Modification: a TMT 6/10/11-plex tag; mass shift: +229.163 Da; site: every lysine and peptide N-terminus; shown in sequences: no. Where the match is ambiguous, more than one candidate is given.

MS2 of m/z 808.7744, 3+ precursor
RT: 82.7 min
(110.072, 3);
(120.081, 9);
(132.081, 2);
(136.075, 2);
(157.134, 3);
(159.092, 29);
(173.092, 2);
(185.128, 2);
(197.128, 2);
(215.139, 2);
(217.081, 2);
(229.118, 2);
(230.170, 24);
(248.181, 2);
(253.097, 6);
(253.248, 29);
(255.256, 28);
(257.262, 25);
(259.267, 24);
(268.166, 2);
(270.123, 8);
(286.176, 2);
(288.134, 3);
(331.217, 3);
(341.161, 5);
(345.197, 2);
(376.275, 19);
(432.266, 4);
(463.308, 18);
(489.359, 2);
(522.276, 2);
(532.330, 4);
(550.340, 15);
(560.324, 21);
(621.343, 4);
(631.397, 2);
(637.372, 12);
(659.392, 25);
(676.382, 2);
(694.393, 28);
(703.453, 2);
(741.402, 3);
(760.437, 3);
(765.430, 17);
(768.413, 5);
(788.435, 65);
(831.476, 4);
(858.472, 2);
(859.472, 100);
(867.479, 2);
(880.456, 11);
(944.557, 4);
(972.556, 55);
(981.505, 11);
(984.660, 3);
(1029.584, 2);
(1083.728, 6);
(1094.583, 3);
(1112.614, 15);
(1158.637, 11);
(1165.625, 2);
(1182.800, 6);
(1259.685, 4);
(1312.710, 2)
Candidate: TTQVEAIWTALTDAGSSSK (firm)
PTMs: only the fixed ones; Explained intensity: 73%; Backbone bonds with an ion: 18 of 18; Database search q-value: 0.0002; Organism: Pisum sativum; Stretches of unproven order: none
Fragment annotation: 157.13 [int. AI-CO]; 159.09 [imm(W)]; 173.09 [int. TA]; 185.13 [int. AI]; 197.13 [int. LT-H2O]; 215.14 [int. LT]; 217.08 [int. TD]; 229.12 [int. VE]; 230.17 [whole tag]; 268.17 [int. TAL-H2O]; 270.12 [int. WT-H2O]; 286.18 [int. TAL]; 288.13 [int. WT]; 331.22 [b1]; 376.28 [y1]; 432.27 [b2]; 463.31 [y2]; 532.33 [a3]; 550.34 [y3]; 560.32 [b3]; 631.40 [a4]; 637.37 [y4]; 659.39 [b4]; 676.38 [y5-H2O]; 694.39 [y5]; 760.44 [a5]; 765.43 [y6]; 788.44 [b5]; 831.48 [a6]; 859.47 [b6]; 880.46 [y7]; 944.56 [a7]; 972.56 [b7]; 981.51 [y8]; 1094.58 [y9]; 1158.64 [b8]; 1165.63 [y10]; 1259.69 [b9]; 1312.71 [b10-H2O]

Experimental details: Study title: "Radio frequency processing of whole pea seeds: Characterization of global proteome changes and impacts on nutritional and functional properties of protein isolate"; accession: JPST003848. Material from Lathyrus oleraceus subsp. oleraceus was analysed. Experimental condition: material: seed protein isolate. Peptides were produced with trypsin as the protease. Data were collected on Q Exactive.